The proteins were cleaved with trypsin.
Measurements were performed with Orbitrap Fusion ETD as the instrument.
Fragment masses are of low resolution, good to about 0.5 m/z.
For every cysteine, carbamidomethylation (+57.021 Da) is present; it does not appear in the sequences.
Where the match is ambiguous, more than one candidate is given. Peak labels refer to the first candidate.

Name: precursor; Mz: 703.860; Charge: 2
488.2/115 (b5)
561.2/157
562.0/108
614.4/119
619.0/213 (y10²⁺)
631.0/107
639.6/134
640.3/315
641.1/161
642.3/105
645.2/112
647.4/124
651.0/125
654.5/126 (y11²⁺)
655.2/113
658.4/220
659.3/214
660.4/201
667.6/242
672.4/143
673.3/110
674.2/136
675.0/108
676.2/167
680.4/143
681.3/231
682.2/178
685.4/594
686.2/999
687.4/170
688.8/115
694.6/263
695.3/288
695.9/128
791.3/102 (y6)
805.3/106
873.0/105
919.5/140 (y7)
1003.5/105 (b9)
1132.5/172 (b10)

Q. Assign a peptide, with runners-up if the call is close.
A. VADAMKQMQEKK (near certain, 99%)

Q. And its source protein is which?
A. Synaptic vesicle membrane protein VAT-1 homolog (Vat1, Q62465), residues 380 to 391.

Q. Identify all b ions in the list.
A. b5, b9 and b10.